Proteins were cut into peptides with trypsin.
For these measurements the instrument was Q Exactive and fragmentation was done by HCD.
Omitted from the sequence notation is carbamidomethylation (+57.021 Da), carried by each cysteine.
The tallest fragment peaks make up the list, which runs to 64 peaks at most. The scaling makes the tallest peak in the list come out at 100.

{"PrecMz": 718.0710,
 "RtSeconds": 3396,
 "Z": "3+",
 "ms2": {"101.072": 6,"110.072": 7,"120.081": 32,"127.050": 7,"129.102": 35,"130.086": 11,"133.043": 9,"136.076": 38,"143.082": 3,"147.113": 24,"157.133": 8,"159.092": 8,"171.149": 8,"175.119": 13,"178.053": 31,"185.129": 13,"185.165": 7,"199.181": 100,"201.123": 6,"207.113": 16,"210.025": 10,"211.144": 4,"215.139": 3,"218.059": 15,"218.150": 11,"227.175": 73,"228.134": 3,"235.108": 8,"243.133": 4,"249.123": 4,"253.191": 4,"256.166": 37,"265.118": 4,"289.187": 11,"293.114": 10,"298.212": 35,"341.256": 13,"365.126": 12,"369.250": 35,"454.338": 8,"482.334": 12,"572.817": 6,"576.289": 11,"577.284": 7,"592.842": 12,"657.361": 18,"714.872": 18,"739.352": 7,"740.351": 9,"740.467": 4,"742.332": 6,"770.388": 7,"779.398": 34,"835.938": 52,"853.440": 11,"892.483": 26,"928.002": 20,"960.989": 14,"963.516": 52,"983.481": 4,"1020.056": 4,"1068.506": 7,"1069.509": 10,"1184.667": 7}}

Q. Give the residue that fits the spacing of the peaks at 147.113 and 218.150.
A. Here the gap is 71.037, a match for alanine (A) with its residue mass of 71.037.

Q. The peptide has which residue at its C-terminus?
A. Lysine, symbol K.

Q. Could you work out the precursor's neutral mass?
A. 2151.191 Da, which is the difference m/z − 1.00728 multiplied by 3.

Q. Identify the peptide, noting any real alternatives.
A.
* LLAALLEDEGSSGRPLLQAAK: 99%

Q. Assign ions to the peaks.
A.
101.07	Imm-Q
129.10	y1-H2O
130.09	y1-NH3
143.08	internal-AA
147.11	y1
157.13	internal-LA-CO
185.13	internal-LA
199.18	a2
201.12	y2-NH3
211.14	internal-PL
215.14	internal-LE-CO
218.15	y2
227.18	b2
243.13	internal-LE
256.17	internal-LAA
289.19	y3
298.21	b3
341.26	a4
369.25	b4
454.34	a5
482.33	b5
592.84	y12(2+)
657.36	y13(2+)
714.87	y14(2+)
740.47	y7
770.39	y15-H2O(2+)
779.40	y15(2+)
835.94	y16(2+)
892.48	y17(2+)
928.00	y18(2+)
963.52	y19(2+)
1020.06	y20(2+)
1184.67	y12

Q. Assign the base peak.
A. Peak m/z 199.181 -> a2: the first 2 residues (LL), charge 1+, minus CO.

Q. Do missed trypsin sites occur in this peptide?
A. Missed sites: 0.